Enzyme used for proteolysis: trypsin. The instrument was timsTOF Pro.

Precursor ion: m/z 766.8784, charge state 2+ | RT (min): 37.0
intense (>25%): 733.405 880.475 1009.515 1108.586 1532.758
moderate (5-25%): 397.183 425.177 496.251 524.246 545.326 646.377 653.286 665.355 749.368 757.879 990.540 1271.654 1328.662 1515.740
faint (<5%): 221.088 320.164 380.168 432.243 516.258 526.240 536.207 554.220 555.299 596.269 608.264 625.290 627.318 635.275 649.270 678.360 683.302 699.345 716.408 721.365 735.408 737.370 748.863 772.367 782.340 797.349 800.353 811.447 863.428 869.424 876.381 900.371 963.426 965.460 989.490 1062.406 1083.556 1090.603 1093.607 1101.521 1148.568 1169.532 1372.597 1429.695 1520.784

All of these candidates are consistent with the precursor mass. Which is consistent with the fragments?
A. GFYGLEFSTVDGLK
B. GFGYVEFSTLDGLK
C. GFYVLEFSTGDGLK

B, peptide GFGYVEFSTLDGLK. The number of matched b and y ions is 5 for A, 14 for B and 3 for C.

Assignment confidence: secure
Marked peaks: 397.18 a4, 425.18 b4, 432.24 y4, 496.25 y9-H2O 2+, 524.25 b5, 545.33 y5, 625.29 a6, 627.32 y11-H2O 2+, 635.28 b6-H2O, 646.38 y6, 653.29 b6, 733.41 y7, 757.88 prec-H2O 2+, 772.37 a7, 782.34 b7-H2O, 800.35 b7, 880.48 y8, 1009.52 y9, 1101.52 b10, 1108.59 y10, 1271.65 y11, 1328.66 y12, 1532.76 prec